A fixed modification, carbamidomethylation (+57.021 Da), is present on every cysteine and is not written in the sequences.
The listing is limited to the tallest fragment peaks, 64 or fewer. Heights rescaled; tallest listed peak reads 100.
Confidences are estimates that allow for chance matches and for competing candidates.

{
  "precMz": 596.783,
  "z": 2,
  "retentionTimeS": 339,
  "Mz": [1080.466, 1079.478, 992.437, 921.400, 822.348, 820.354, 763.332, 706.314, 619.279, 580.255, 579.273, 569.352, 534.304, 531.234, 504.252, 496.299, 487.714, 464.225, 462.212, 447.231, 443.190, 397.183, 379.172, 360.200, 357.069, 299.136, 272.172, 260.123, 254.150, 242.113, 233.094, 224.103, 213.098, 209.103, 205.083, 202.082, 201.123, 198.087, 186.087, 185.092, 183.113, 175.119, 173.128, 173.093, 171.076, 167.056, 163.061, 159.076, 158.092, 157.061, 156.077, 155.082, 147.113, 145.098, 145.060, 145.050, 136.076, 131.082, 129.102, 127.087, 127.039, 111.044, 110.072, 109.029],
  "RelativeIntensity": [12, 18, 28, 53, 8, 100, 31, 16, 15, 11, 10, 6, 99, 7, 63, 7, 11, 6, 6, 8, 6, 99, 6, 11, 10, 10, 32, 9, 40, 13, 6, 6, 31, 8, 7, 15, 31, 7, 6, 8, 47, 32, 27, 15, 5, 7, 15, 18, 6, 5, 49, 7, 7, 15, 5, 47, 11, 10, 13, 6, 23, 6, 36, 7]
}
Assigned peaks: 175.119 y1 +R, 360.200 y4 +GGA, 447.231 y5 +S, 504.252 y6 +G, 619.279 y7 +N[Deamidated], 706.314 y8 +S, 763.332 y9 +G, 820.354 y10 +G, 921.400 y11 +T, 992.437 y12 +A, 1079.478 y13 +S, 201.123 b2 +LS, 158.092 y1-NH3, 487.714 y12-H2O 2+, 531.234 y13-H2O 2+, 183.113 b2-H2O, 254.150 b3-H2O, 173.128 a2, 131.082 internal SA-CO, 145.060 internal GS, 145.098 internal AT-CO, 155.082 internal AT-H2O, 159.076 internal SA, 173.093 internal AT, 186.087 internal GGA, 202.082 internal GGS, 242.113 internal SAT-H2O, 260.123 internal SAT
Call: LSATGGSN[Deamidated]GSGGAR (99%)
Share of listed intensity explained: 51% | Backbone bonds with an ion: 11 of 13 | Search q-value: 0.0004 | Protein match: 1,3-beta-glucan synthase (CHLRE_13g574900v5, A0A2K3CZX6) | Stretches of unproven order: G11-A13

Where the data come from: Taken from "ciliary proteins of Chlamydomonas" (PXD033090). The sample is from Chlamydomonas reinhardtii. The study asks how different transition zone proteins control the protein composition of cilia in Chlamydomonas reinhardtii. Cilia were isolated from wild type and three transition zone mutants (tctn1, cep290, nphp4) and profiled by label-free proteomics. Recorded for this sample: strain: 21gr (CC-1690, mt+); genotype: wild type; material: cilia. Proteolytic enzyme: trypsin. Instrument: Q Exactive HF, HCD.